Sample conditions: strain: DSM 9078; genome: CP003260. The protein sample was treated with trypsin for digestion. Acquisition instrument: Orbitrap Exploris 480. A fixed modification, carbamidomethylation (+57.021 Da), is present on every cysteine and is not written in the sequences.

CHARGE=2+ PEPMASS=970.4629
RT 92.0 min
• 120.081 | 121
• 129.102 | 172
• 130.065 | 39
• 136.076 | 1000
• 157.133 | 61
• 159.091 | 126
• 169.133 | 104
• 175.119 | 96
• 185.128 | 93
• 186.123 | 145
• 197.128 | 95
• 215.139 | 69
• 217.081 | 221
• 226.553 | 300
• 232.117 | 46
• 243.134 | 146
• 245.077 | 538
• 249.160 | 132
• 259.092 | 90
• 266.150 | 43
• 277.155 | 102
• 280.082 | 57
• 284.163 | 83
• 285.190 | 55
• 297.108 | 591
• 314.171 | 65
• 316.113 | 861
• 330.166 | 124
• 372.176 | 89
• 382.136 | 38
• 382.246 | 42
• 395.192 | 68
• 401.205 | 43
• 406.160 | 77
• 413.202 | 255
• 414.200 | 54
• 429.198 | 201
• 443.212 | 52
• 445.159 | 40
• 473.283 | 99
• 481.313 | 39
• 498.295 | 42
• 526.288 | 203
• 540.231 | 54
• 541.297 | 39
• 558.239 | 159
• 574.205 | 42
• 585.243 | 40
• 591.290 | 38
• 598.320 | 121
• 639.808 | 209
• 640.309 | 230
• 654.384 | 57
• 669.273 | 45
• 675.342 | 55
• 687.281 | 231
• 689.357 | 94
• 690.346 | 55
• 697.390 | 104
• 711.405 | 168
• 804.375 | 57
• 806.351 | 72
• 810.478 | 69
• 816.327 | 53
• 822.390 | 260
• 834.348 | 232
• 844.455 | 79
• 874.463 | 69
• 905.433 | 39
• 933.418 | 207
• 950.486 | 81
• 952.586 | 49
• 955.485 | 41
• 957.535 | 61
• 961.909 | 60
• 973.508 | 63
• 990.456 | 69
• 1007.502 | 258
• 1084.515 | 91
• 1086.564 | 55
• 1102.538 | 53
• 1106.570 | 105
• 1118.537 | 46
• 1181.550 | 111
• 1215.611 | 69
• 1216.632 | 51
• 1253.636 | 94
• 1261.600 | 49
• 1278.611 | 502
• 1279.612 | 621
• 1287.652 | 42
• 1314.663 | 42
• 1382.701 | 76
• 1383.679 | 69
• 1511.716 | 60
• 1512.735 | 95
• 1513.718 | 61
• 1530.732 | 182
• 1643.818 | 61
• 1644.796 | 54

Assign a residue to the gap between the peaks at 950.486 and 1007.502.
Measured gap 57.016 versus residue mass 57.021: a match to glycine (G).

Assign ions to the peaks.
120.081,immonium F
136.076,immonium Y
157.133,internal AL-CO
169.133,internal PV-CO
185.128,internal AL
186.123,internal GK
197.128,internal PV
215.139,internal LE-CO
217.081,a2+
243.134,internal LE
245.077,b2+
249.160,internal IY-CO
259.092,internal EE
266.150,internal PVS-H2O
277.155,internal IY
284.163,internal PVS
285.190,internal VGK
297.108,y2+
314.171,internal EAL
316.113,b3+
330.166,internal SEI
372.176,internal LEE
382.246,internal VGKP
401.205,a4+
406.160,internal EEF
413.202,internal PVSE
429.198,b4+
443.212,internal EALE
526.288,internal PVSEI
540.231,b5-H2O+
558.239,b5+
669.273,b6-H2O+
687.281,b6+
804.375,y7-H2O+
806.351,a7+
822.390,y7+
834.348,b7+
933.418,b8+
950.486,y8+
1007.502,y9+
1106.570,y10+
1118.537,b10+
1253.636,y11+
1314.663,b12+
1382.701,y12+
1383.679,b13-H2O+
1511.716,y13+
1512.735,b14-H2O+
1513.718,b14-NH3+
1530.732,b14+
1643.818,b15+

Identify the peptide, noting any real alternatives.
DEALEEFVGKPVSEIYD - firm, 99%

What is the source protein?
ABC-type dipeptide transport system, periplasmic component (Ferpe_0761, H9UBI5), residues 143 to 159.

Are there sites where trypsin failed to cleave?
No.

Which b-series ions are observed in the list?
b2, b3, b4, b5, b6, b7, b8, b10, b12, b14 and b15.

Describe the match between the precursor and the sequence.
The error is +0.7 ppm, given a calculated m/z of 970.4622.